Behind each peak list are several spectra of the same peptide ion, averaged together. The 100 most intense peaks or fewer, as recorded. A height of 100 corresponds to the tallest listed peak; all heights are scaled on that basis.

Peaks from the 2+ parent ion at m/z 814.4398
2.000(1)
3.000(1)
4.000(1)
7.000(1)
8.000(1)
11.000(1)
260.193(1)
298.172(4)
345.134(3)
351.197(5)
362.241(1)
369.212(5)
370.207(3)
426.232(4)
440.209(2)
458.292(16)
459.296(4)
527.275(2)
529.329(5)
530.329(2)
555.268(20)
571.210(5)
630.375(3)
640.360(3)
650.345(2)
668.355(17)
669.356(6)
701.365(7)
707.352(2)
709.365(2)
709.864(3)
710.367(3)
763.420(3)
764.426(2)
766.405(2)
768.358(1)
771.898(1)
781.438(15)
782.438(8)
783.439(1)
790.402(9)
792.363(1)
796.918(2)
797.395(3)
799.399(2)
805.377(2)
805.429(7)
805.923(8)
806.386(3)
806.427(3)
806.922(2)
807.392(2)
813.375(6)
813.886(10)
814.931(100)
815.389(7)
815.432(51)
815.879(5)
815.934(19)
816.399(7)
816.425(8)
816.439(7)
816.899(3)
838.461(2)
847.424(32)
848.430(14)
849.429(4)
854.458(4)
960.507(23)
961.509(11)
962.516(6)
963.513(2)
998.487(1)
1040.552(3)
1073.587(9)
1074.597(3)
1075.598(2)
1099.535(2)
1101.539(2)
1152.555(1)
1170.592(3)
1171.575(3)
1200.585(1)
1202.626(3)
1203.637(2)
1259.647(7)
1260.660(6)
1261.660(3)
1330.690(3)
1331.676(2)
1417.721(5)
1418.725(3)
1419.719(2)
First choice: PLSAGEILGC(cam)TAPTLK, 99%
Mods: carbamidomethylation on C10
Calculated monoisotopic mass: 1626.8651 Da
Cleavages seen: 12 of 15
Order taken from the database: P1-L2, P13-T14, L15-K16
Assigned peaks:
m/z 260.193: y2
m/z 458.292: y4
m/z 529.329: y5
m/z 630.375: y6
m/z 790.402: y7
m/z 847.424: y8
m/z 960.507: y9
m/z 1073.587: y10
m/z 1202.626: y11
m/z 1259.647: y12
m/z 1330.690: y13
m/z 1417.721: y14
m/z 709.365: y14^2+
m/z 298.172: b3
m/z 369.212: b4
m/z 426.232: b5
m/z 555.268: b6
m/z 668.355: b7
m/z 781.438: b8
m/z 838.461: b9
m/z 998.487: b10
m/z 1099.535: b11
m/z 351.197: b4-H2O
m/z 650.345: b7-H2O
m/z 763.420: b8-H2O
m/z 1152.555: b12-H2O
m/z 527.275: a6
m/z 640.360: a7
m/z 805.429: precursor-H2O^2+
m/z 805.923: precursor-NH3^2+
m/z 345.134: int. SAGE
m/z 459.296: y4 isotope
m/z 530.329: y5 isotope
m/z 669.356: b7 isotope
m/z 709.864: y14^2+ isotope
m/z 710.367: y14^2+ 2nd isotope
m/z 764.426: b8-H2O isotope
m/z 782.438: b8 isotope
m/z 783.439: b8 2nd isotope
m/z 806.427: precursor-NH3^2+ isotope
m/z 806.922: precursor-NH3^2+ 2nd isotope
m/z 848.430: y8 isotope
m/z 849.429: y8 2nd isotope
m/z 961.509: y9 isotope
m/z 962.516: y9 2nd isotope
m/z 963.513: y9 3rd isotope
m/z 1074.597: y10 isotope
m/z 1075.598: y10 2nd isotope
m/z 1203.637: y11 isotope
m/z 1260.660: y12 isotope
m/z 1261.660: y12 2nd isotope
m/z 1331.676: y13 isotope
m/z 1418.725: y14 isotope
m/z 1419.719: y14 2nd isotope

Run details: Organism(s): Zea mays. Fragmentation | CID.